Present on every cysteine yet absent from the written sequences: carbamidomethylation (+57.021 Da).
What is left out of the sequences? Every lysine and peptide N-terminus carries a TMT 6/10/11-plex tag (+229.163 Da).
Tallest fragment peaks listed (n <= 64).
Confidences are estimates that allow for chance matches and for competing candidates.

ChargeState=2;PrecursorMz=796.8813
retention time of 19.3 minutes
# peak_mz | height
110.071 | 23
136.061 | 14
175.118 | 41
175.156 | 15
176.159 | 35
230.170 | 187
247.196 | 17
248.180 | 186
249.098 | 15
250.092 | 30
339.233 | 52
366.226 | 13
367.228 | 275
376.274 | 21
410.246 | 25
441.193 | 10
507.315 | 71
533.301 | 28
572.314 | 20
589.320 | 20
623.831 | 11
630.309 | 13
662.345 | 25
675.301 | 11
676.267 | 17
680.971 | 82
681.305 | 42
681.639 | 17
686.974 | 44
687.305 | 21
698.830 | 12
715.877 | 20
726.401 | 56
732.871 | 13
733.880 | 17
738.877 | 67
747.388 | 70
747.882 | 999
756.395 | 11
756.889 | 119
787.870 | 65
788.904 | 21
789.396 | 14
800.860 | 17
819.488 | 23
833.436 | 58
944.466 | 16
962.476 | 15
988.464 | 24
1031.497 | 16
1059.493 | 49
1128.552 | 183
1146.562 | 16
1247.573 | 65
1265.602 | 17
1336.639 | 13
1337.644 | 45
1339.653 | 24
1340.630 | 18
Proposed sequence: HPS(+79.97)EPNDMK
Confidence: 99%
Modifications: phosphorylation on S3; Chemical formula: C59[13C]8H108N15[15N]2O23PS; Error: +0.6 ppm; Explained intensity: 31%; Backbone bonds with an ion: 5 of 8; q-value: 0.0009; Protein match: Rho GTPase-activating protein 32 (arhgap32a, F1RDK4); Protein's organism: Danio rerio; Measured neutral mass: 1591.748 Da
Assigned peaks: 376.274 = y1 +K, 507.315 = y2 +M, 833.436 = y5 +PND, 962.476 = y6 +E, 367.228 = b1 +H, 944.466 = y6-H2O, 1031.497 = y7-H3PO4, 1128.552 = y8-H3PO4, 533.301 = b3-H3PO4, 662.345 = b4-H3PO4, 988.464 = b7-H3PO4, 339.233 = a1, 787.870 = precursor-H2O²⁺, 110.071 = Imm-H, 230.170 = intact tag

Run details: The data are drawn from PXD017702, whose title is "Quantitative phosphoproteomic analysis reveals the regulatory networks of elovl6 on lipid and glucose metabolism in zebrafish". Biological source: Danio rerio. Recorded for this sample: material: liver; extract: IMAC phosphopeptide enrichment; tmt mix: wild type and elovl6 knockout livers. The proteins underwent trypsin digestion. Mass spectrometer Q Exactive Plus, fragmentation HCD.